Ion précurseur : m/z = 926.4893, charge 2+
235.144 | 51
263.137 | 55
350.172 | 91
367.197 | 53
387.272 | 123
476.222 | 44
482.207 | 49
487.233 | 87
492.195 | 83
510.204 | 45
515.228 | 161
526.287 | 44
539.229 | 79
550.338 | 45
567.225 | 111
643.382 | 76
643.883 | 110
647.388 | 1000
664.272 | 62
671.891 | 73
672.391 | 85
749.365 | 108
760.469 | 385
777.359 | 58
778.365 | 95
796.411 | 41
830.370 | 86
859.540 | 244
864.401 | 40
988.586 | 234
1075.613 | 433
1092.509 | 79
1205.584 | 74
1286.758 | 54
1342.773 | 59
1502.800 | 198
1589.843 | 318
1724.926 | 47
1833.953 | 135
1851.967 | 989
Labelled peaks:
  387.272 y3
  550.338 y4
  647.388 y5
  760.469 y6
  859.540 y7
  988.586 y8
  1075.613 y9
  643.382 y11++
  1342.773 y12
  671.891 y12++
  1502.800 y13
  1589.843 y14
  263.137 b2
  350.172 b3
  510.204 b4
  567.225 b5
  664.272 b6
  777.359 b7
  864.401 b8
  1092.509 b10
  1205.584 b11
  492.195 b4-H2O
  235.144 a2
  482.207 a4
  539.229 a5
  749.365 a7
  1851.967 parent
  526.287 int. PISEV
  643.883 y11++ isotope
  672.391 y12++ isotope
Hits: {"YVSC[+57.0215]GPISEVLPYLVR": 0.99}
PTMs: carbamidomethylation on C4
Molecular formula: C85H134N20O24S
Precursor error: +2.2 ppm
Share of listed intensity explained: 87%
Protein's organism: Schizosaccharomyces pombe

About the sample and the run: The sample was taken from Schizosaccharomyces pombe 927. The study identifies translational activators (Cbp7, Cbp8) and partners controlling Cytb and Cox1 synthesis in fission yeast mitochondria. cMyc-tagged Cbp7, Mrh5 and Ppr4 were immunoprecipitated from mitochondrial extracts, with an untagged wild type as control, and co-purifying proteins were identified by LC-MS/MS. The sample: material: mitochondria; extract: anti-cMyc immunoprecipitate. Cleavage enzyme: trypsin. Instrument | timsTOF Pro.